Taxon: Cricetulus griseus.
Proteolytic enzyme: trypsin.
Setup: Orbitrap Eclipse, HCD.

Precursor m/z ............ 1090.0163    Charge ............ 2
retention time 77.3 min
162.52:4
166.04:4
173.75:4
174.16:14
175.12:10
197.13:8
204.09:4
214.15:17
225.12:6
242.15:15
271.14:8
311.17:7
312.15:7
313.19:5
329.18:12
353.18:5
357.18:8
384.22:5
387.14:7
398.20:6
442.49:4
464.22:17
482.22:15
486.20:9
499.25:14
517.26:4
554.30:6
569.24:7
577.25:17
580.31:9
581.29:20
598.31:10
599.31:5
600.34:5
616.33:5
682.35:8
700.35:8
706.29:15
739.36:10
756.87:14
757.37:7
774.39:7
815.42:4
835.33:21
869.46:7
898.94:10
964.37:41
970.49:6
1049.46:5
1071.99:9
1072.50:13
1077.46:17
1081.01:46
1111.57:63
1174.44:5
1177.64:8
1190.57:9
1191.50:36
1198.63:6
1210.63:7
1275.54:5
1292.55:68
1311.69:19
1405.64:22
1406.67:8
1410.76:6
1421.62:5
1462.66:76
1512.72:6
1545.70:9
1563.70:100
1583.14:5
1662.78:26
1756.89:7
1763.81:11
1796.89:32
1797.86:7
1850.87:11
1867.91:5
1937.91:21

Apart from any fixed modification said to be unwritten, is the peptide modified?
Yes - carbamidomethylation on C17.

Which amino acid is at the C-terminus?
Arginine (R).

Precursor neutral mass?
2178.018 Da; that is (m/z − 1.00728) times 2.

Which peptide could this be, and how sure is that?
QLSSTVTGLTNIEEENC[Carbamidomethyl]QR
Match confidence: confident
Other candidates: nothing close

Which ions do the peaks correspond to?
175.12 = y1; 577.25 = y4; 706.29 = y5; 835.33 = y6; 964.37 = y7; 1077.46 = y8; 1191.50 = y9; 1292.55 = y10; 1405.64 = y11; 1462.66 = y12; 1563.70 = y13; 1662.78 = y14; 1763.81 = y15; 1850.87 = y16; 1937.91 = y17; 242.15 = b2; 329.18 = b3; 517.26 = b5; 616.33 = b6; 774.39 = b8; 1275.54 = y10-NH3; 1545.70 = y13-H2O; 225.12 = b2-NH3; 311.17 = b3-H2O; 312.15 = b3-NH3; 398.20 = b4-H2O; 499.25 = b5-H2O; 598.31 = b6-H2O; 599.31 = b6-NH3; 700.35 = b7-NH3; 757.37 = b8-NH3; 869.46 = b9-H2O; 1198.63 = b12-NH3; 214.15 = a2; 1081.01 = precursor-H2O^2; 357.18 = int NIE

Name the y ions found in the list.
y1, y4, y5, y6, y7, y8, y9, y10, y11, y12, y13, y14, y15, y16 and y17.

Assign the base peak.
Assignment for m/z 1563.70: y13, i.e. the last 13 residues (TGLTNIEEENCQR), charge 1+.